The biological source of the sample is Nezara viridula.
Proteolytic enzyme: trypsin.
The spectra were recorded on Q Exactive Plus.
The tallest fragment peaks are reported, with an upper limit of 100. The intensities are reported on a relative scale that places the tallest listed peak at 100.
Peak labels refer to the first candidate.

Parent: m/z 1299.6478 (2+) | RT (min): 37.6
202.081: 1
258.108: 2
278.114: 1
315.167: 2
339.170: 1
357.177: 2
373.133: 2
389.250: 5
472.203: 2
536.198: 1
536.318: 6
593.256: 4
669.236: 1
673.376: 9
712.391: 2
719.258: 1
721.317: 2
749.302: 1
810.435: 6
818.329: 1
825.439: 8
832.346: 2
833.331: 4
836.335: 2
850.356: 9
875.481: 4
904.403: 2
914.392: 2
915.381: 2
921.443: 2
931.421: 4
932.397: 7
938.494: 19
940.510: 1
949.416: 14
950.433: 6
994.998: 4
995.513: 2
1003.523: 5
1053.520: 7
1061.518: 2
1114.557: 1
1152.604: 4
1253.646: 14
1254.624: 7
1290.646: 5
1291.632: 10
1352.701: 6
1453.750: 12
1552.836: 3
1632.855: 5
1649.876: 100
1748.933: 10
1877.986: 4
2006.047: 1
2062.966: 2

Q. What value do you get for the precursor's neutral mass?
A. 2597.281 Da [(m/z − 1.00728) × 2].

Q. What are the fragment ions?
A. {"389.250": "y3 +TIR", "536.318": "y4 +F", "673.376": "y5 +H", "810.435": "y6 +H", "938.494": "y7 +Q", "1053.520": "y8 +D", "1253.646": "y10 +TV", "1352.701": "y11 +V", "1453.750": "y12 +T", "1552.836": "y13 +V", "1649.876": "y14 +P", "825.439": "y14++", "1748.933": "y15 +V", "1877.986": "y16 +E", "2006.047": "y17 +Q", "1003.523": "y17++", "315.167": "b3 +LSN", "593.256": "b5 +YD", "721.317": "b6 +Q", "850.356": "b7 +E", "949.416": "b8 +V", "2062.966": "b18", "1632.855": "y14-NH3", "832.346": "b7-H2O", "833.331": "b7-NH3", "931.421": "b8-H2O", "932.397": "b8-NH3", "1290.646": "precursor-H2O++", "202.081": "int(SN)", "258.108": "int(QE)", "278.114": "int(NY)", "357.177": "int(QEV)", "373.133": "int(DQE)", "472.203": "int(DQEV)", "536.198": "int(YDQE)"}

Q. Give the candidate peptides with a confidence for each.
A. LSNYDQEVPVTVTVDQHHFTIR
Confidence: 99%